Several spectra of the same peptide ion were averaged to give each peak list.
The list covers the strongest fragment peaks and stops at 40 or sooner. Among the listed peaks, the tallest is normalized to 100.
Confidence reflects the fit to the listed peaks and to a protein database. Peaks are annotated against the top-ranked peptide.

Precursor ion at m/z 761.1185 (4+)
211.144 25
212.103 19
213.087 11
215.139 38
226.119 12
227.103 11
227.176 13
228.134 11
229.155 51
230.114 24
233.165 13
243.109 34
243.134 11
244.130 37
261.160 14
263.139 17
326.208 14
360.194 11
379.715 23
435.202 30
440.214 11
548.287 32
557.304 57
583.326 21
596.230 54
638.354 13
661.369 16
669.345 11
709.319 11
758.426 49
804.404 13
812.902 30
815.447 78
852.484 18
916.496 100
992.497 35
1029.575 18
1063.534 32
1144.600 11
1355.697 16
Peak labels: 435.202 = y3 +MER; 548.287 = y4 +L; 661.369 = y5 +L; 758.426 = y6 +P; 379.715 = y6^2; 815.447 = y7 +G; 916.496 = y8 +T; 1029.575 = y9 +L; 1144.600 = y10 +D; 1355.697 = y12 +PN; 812.902 = y15^2 +PGD; 243.109 = b3 +GGQ; 669.345 = y12-18^2; 440.214 = b5-17; 211.144 = internal-PL; 212.103 = internal-PN; 213.087 = internal-DP; 215.139 = internal-LT; 227.176 = internal-LL; 596.230 = internal-PGDPND
Top hit: GGQLTTTTEVENWPGDPNDLTGPLLMER
Confidence in the match: highly likely, 90%
Other contenders: -
Mods: none
Molecular formula: C130H205N35O47S
Calculated monoisotopic mass: 3040.4448 Da
Explained intensity: 59%
Bonds covered: 11 of 27
Order not shown by the fragments: G1-Q3, L4-W13, P14-D16, P17-N18, M26-R28

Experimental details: organism=Escherichia coli. Fragmentation type: HCD.